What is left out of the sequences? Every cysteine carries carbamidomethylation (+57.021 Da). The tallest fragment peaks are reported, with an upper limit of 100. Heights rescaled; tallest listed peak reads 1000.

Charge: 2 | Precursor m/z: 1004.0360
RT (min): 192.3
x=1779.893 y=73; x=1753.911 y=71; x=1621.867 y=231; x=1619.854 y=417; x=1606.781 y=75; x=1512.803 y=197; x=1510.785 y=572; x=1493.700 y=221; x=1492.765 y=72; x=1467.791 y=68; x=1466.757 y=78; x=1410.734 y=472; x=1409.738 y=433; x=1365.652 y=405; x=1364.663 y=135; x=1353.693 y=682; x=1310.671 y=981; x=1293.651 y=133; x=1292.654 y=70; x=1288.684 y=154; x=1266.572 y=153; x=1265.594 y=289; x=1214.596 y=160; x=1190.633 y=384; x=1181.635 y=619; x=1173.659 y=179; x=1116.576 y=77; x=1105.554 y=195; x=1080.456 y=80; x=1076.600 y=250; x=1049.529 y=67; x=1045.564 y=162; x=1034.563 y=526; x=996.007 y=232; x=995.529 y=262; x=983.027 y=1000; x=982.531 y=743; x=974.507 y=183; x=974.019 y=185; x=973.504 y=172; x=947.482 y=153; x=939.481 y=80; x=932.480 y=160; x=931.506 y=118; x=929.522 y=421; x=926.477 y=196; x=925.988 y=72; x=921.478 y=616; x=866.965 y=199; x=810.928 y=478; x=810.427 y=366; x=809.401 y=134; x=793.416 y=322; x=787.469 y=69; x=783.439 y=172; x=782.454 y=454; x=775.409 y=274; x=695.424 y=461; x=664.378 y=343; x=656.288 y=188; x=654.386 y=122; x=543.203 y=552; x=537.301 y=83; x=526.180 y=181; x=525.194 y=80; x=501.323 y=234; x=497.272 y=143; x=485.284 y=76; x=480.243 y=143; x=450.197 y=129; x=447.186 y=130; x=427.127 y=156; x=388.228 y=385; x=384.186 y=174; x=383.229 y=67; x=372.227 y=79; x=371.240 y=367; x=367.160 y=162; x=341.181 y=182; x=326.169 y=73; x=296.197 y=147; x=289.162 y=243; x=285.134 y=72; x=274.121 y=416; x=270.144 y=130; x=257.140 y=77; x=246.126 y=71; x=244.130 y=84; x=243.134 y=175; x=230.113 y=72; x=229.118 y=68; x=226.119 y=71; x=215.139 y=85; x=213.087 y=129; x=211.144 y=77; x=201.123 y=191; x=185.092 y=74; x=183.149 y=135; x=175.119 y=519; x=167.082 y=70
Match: [Carbamyl]-LPDKTVEFLQEYIVNR
Match confidence: 90%
Close rivals: LPDK[Carbamyl]TVEFLQEYIVNR - 5%
Calculated monoisotopic mass: 2006.0473 Da
Precursor mass error: +5.1 ppm
Share of listed intensity explained: 42%
Protein match: A-kinase anchor protein 8 (AKAP8, O43823)
Position in protein: 425-440
Taxon: Homo sapiens
Observed mass: 2006.057 Da
Residues the ladder does not order: D3-K4
Interpreted peaks (first sequence): y1+ (175.119), y2+ (289.162), y3+ (388.228), y4+ (501.323), y5+ (664.378), y6+ (793.416), y7+ (921.478), y8+ (1034.563), y9+ (1181.635), y10+ (1310.671), y11+ (1409.738), y12+ (1510.785), y14+ (1753.911), y15++ (925.988), b4+ (497.272), b8+ (973.504), b13+ (1619.854), b13++ (810.427), y6-H2O+ (775.409), y10-H2O+ (1292.654), y10-NH3+ (1293.651), y12-H2O+ (1492.765), y13-NH3+ (1621.867), y13-H2O++ (810.928), b4-NH3+ (480.243), b7-NH3+ (809.401), a3+ (341.181), parent-NH3++ (995.529), b8+ isotope (974.507), y11+ isotope (1410.734)

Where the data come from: The biological source of the sample is Homo sapiens. Proteolytic enzyme: trypsin. Fragmentation was carried out by HCD.